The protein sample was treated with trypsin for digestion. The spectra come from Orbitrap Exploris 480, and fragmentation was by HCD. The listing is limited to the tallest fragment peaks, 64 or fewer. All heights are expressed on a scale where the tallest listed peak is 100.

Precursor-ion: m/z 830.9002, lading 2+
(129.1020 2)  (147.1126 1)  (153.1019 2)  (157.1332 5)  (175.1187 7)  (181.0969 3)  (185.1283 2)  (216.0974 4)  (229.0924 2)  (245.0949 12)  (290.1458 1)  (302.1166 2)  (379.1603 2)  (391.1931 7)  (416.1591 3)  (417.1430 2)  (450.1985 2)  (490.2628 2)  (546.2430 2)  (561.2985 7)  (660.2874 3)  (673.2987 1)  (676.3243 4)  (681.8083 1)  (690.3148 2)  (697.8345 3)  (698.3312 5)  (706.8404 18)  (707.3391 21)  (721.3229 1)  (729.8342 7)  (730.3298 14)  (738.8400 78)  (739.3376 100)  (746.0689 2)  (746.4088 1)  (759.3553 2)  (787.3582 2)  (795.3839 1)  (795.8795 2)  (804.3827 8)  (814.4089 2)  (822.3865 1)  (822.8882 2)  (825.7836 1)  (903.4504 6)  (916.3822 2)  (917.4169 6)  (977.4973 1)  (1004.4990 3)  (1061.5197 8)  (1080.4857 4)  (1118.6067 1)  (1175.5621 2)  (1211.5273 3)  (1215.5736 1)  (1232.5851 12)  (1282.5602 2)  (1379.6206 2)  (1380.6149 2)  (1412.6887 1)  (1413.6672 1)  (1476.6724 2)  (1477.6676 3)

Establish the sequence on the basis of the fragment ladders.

Neutral precursor mass: 1659.786 Da, from m/z 830.9002 at charge 2+.

y ladder, starting at 19.018 for water plus a proton, read from the C-terminus:
y1 175.1187: +156.1009 = R
y2 290.1458: +115.0271 = D
y3 391.1931: +101.0473 = T
y4 490.2628: +99.0697 = V
y5 561.2985: +71.0357 = A
y6 676.3243: +115.0258 = D
y7 804.3827: +128.0584 = Q
y8 903.4504: +99.0677 = V
y9 1004.4990: +101.0486 = T
y10 1061.5197: +57.0207 = G
y11 1175.5621: +114.0424 = N
y12 1232.5851: +57.0230 = G
y13 1379.6206: +147.0355 = M(+15.99)
y14 1476.6724: +97.0518 = P
Step from the final y ion to the whole peptide (MH+): 184.12 = a gap, perhaps A + L/I

Combined: [184.12 Da]PM[+15.9949]GNGTVQDAVTDR. These steps give only the mass of each gap.

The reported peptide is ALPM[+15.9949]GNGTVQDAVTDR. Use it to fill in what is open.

Gap 184.12 -> AL (184.121)
Its calculated mass is 1659.789 Da, and the precursor gives 1659.786.

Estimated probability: 99%
Peak identities: 157.1332 -> a_2 | 175.1187 -> y_1 | 185.1283 -> b_2 | 229.0924 -> int(GNG) | 245.0949 -> int(PM[+15.9949]) | 290.1458 -> y_2 | 302.1166 -> int(PM[+15.9949]G) | 391.1931 -> y_3 | 416.1591 -> int(PM[+15.9949]GN) | 490.2628 -> y_4 | 561.2985 -> y_5 | 676.3243 -> y_6 | 690.3148 -> y_13++ | 706.8404 -> y_14-CH4SO++ | 707.3391 -> y_14-CH4SO++ 13C | 729.8342 -> y_14-H2O++ | 730.3298 -> y_14-NH3++ | 738.8400 -> y_14++ | 739.3376 -> y_14++ 13C | 787.3582 -> y_7-NH3 | 795.3839 -> y_15++ | 795.8795 -> y_15++ 13C | 804.3827 -> y_7 | 822.3865 -> parent-NH3++ | 822.8882 -> parent-NH3++ 13C | 903.4504 -> y_8 | 1004.4990 -> y_9 | 1061.5197 -> y_10 | 1175.5621 -> y_11 | 1232.5851 -> y_12 | 1379.6206 -> y_13 | 1380.6149 -> y_13 13C | 1476.6724 -> y_14 | 1477.6676 -> y_14 13C
Likely interfering peptide: TNYAMYSAVNPNC[+57.0215]R, 2+, precursor 830.86. Ions: 216.0974 -> b_2 | 379.1603 -> b_3 | 450.1985 -> b_4 | 546.2430 -> y_4 | 660.2874 -> y_5 | 759.3553 -> y_6 | 1080.4857 -> y_9 | 1211.5273 -> y_10 | 1282.5602 -> y_11